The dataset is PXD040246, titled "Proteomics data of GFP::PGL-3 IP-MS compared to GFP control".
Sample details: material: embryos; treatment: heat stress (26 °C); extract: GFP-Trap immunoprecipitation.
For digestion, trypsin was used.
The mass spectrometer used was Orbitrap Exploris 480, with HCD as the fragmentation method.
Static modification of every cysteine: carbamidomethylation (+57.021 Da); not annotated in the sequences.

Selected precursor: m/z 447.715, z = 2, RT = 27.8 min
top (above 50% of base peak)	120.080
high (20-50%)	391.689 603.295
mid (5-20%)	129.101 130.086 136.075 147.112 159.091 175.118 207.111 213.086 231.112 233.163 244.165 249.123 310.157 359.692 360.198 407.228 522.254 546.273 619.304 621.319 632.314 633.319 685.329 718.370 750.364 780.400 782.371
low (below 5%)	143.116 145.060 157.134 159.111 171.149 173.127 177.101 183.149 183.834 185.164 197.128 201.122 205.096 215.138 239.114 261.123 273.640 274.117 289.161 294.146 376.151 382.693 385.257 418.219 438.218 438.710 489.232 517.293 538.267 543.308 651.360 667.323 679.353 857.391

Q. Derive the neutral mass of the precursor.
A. 893.415 Da, the result of (m/z minus 1.00728) times 2.

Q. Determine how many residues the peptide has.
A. Residue count: 8.

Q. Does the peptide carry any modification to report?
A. None to report.

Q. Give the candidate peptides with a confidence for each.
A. GSFGWANR 99%

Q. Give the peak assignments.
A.
120.080	imm F
145.060	b2
159.091	imm W
175.118	y1
177.101	int FG-CO
205.096	int FG
273.640	y4^2
274.117	b3-H2O
289.161	y2
360.198	y3
438.710	p-H2O^2
546.273	y4
603.295	y5
750.364	y6

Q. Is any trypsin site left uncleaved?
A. Zero.

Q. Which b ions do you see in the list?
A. b2.

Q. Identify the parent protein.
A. Serine/threonine-protein kinase/endoribonuclease ire-1 (ire-1, Q09499), residues 494 to 501.